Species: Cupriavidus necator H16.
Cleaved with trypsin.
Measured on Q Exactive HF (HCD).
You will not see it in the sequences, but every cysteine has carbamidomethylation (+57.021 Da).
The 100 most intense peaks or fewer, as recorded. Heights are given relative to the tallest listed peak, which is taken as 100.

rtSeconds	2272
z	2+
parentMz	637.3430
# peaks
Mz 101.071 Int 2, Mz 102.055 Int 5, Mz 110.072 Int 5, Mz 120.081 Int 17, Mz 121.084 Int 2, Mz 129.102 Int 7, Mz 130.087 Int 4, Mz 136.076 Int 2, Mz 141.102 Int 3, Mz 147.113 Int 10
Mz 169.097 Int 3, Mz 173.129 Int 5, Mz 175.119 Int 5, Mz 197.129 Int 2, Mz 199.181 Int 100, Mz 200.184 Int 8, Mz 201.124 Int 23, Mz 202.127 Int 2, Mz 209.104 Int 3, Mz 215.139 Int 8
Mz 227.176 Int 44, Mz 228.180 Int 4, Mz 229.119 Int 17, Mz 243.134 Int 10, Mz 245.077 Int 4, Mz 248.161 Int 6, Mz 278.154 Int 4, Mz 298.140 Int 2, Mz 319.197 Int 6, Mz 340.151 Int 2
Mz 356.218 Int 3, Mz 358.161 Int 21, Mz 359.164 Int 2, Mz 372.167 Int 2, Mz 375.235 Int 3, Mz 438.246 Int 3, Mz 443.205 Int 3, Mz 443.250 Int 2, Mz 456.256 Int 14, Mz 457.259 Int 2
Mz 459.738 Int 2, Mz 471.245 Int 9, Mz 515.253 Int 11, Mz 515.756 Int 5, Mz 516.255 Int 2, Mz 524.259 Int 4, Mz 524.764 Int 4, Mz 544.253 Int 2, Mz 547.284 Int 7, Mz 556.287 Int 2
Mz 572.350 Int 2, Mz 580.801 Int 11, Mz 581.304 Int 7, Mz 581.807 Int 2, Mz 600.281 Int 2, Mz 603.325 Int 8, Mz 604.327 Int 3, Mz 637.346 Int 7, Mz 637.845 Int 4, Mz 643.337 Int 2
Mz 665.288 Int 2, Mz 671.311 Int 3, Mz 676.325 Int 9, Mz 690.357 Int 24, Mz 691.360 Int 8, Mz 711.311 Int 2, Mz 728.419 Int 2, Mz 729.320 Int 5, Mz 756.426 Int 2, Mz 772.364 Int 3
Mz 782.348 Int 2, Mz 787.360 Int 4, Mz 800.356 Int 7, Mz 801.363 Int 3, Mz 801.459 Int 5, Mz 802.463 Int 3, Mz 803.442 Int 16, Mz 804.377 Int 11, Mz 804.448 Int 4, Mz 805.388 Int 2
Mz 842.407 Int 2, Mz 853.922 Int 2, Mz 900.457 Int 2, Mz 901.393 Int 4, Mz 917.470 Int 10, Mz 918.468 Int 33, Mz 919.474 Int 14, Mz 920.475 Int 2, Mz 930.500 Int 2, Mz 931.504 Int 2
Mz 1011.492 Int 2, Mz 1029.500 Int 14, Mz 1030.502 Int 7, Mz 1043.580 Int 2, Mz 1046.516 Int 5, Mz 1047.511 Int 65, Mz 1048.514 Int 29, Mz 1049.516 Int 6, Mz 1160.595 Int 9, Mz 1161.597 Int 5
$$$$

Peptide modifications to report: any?
The answer is no.

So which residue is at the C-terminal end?
Lysine (K).

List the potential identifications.
LLEDLSFHATK (0.99)

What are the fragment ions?
Imm-E 102.055 | Imm-H 110.072 | Imm-F 120.081 | Imm-F isotope 121.084 | y1-H2O 129.102 | y1-NH3 130.087 | y1 147.113 | internal-LS-CO 173.129 | a2 199.181 | a2 isotope 200.184 | internal-LS 201.124 | internal-LS isotope 202.127 | internal-HA 209.104 | internal-LE-CO 215.139 | b2 227.176 | b2 isotope 228.180 | internal-DL 229.119 | internal-LE 243.134 | internal-ED 245.077 | y2 248.161 | y3 319.197 | internal-LED-H2O 340.151 | b3 356.218 | internal-LED 358.161 | internal-LED isotope 359.164 | internal-SFH 372.167 | y4-H2O 438.246 | internal-SFHA 443.205 | a4 443.250 | y4 456.256 | y4 isotope 457.259 | y8²⁺ 459.738 | b4 471.245 | y9-H2O²⁺ 515.253 | y9-H2O²⁺ isotope 515.756 | y9-H2O²⁺ 2nd isotope 516.255 | y9²⁺ 524.259 | y9²⁺ isotope 524.764 | y10²⁺ 580.801 | y10²⁺ isotope 581.304 | y10²⁺ 2nd isotope 581.807 | y5 603.325 | y5 isotope 604.327 | parent²⁺ 637.346 | parent²⁺ isotope 637.845 | y6 690.357 | y6 isotope 691.360 | y7 803.442 | y7 isotope 804.448 | y8-H2O 900.457 | y8 918.468 | y8 isotope 919.474 | y8 2nd isotope 920.475 | y9-H2O 1029.500 | y9-H2O isotope 1030.502 | y9 1047.511 | y9 isotope 1048.514 | y9 2nd isotope 1049.516 | y10 1160.595 | y10 isotope 1161.597

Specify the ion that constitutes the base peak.
m/z 199.181 is labelled a2, which refers to the first 2 residues (LL), charge 1+, minus CO.

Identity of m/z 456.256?
The signal at m/z 456.256 corresponds to y4, namely the last 4 residues (HATK), charge 1+.

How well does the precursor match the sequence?
Since the calculated m/z is 637.3430, the error works out to 0.0 ppm.

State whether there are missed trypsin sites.
No missed sites.